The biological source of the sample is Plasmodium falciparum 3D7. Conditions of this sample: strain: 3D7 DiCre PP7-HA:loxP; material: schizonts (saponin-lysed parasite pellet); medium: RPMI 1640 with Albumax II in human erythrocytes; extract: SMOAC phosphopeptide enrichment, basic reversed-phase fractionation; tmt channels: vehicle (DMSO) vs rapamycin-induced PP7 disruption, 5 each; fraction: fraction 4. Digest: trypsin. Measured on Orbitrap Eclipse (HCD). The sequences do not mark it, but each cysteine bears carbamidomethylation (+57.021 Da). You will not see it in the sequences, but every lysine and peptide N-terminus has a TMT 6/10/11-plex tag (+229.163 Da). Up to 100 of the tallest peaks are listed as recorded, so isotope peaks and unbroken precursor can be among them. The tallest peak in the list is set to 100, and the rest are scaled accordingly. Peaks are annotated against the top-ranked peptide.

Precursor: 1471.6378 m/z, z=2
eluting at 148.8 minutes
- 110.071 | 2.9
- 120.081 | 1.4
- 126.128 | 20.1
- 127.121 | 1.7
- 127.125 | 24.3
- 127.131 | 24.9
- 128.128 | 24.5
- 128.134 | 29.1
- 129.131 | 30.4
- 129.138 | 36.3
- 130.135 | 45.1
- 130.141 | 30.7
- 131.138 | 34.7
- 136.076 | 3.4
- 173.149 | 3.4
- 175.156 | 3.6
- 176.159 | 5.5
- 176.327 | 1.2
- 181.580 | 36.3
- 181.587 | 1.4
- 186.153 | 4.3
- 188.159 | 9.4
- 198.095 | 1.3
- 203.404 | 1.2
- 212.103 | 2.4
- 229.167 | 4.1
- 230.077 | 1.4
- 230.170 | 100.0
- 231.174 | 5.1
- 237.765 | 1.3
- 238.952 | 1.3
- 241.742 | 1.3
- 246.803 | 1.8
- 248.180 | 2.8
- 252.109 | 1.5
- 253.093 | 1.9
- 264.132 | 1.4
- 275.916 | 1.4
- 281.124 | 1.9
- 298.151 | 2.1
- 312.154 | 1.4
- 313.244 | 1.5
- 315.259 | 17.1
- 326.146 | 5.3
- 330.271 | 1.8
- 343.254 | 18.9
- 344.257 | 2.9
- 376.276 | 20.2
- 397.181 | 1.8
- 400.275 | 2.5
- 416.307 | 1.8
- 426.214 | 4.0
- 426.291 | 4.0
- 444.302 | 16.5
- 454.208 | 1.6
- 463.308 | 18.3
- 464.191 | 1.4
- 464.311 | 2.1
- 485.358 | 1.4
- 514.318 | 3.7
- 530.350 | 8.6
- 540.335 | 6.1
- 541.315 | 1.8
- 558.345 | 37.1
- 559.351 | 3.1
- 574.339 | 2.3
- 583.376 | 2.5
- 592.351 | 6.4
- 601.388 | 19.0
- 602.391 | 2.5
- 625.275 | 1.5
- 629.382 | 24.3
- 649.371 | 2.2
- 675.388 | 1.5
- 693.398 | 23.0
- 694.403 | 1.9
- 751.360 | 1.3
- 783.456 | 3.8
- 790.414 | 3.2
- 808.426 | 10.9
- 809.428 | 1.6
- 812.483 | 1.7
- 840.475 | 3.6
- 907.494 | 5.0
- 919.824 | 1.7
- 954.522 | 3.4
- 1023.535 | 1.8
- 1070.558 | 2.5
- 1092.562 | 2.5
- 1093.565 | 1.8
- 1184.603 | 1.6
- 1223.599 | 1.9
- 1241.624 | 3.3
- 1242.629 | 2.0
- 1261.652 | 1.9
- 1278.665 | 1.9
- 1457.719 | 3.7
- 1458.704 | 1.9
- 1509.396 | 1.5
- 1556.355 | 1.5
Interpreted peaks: 376.276 [y1 +K] | 463.308 [y2 +S] | 592.351 [y3 +E] | 693.398 [y4 +T] | 808.426 [y5 +D] | 907.494 [y6 +V] | 1070.558 [y7 +Y] | 1184.603 [y8 +N] | 1241.624 [y9 +G] | 343.254 [b1 +I] | 444.302 [b2 +T] | 558.345 [b3 +N] | 629.382 [b4 +A] | 783.456 [b6 +PG] | 840.475 [b7 +G] | 954.522 [b8 +N] | 574.339 [y3-H2O] | 675.388 [y4-H2O] | 790.414 [y5-H2O] | 1457.719 [y11-H3PO4] | 426.291 [b2-H2O] | 540.335 [b3-H2O] | 541.315 [b3-NH3] | 1023.535 [b9-H3PO4] | 315.259 [a1] | 416.307 [a2] | 530.350 [a3] | 601.388 [a4] | 812.483 [a7] | 212.103 [PGG internal] | 326.146 [PGGN internal] | 120.081 [immonium F] | 136.076 [immonium Y] | 230.170 [tag ion] | 126.128 [tag reporter] | 127.121 [tag reporter] | 127.125 [tag reporter] | 127.131 [tag reporter] | 128.128 [tag reporter] | 128.134 [tag reporter] | 129.131 [tag reporter] | 129.138 [tag reporter] | 130.135 [tag reporter] | 130.141 [tag reporter] | 131.138 [tag reporter] | 231.174 [tag ion iso1] | 344.257 [b1 iso1] | 464.311 [y2 iso1] | 559.351 [b3 iso1] | 602.391 [a4 iso1] | 694.403 [y4 iso1] | 809.428 [y5 iso1] | 1242.629 [y9 iso1]
Candidate: ITNAPGGNS[Phospho]S[Phospho]VS[Phospho]FGNYVDTESK
Posterior probability: 95%
PTMs: phosphorylation on S9, phosphorylation on S10 and phosphorylation on S12 | Chemical formula: C111[13C]8H189N28[15N]2O50P3 | Monoisotopic mass: 2941.2591 Da | Error: +0.7 ppm | Backbone bonds with an ion: 16 of 21 | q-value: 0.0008 | Protein match: Microtubule-associated protein Jupiter (PF3D7_0203400, Q8I668) | Position in protein: 17-38 | Species: Plasmodium falciparum | Stretches of unproven order: P5-G6, S9-F13